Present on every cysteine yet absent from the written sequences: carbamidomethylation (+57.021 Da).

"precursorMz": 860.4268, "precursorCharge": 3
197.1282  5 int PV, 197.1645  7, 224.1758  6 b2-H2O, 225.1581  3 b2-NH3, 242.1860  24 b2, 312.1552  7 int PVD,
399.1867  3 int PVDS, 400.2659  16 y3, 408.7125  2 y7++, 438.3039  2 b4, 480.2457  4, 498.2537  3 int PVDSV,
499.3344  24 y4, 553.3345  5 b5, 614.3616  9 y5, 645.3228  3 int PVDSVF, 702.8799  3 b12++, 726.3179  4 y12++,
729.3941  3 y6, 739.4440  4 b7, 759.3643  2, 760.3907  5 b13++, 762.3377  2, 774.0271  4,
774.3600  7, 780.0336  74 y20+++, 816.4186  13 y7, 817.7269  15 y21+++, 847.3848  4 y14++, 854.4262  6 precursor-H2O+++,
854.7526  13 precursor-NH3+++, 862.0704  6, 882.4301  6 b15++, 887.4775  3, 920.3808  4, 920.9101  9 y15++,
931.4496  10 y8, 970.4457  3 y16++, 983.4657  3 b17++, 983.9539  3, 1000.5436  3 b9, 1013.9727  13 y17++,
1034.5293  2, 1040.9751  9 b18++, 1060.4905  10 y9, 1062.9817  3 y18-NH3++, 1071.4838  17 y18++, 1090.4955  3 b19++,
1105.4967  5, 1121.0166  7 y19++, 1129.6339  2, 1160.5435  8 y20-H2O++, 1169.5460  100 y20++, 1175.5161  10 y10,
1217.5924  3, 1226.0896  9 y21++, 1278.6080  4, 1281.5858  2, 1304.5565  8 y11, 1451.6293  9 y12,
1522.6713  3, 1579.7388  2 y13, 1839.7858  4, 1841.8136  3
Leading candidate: KLPVDSVFNKFEDEDSDDVPRK
Probability: 99%
Other contenders: none close
Modifications: none | Formula: C113H175N29O40 | Mass error: +1.3 ppm | Explained intensity: 88% | Bonds covered: 19 of 21 | Source protein: RNA-binding protein 25 (RBM25, P49756) | Precursor neutral mass: 2578.259 Da | Order taken from the database: P20-K22

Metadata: Organism of origin: Homo sapiens. Sample conditions: strain: U2OS; treatment: untreated; time: 0 h; extract: His10-SUMO-2 conjugate purification (denaturing). Digestion protease: trypsin. Method used for fragmentation: HCD.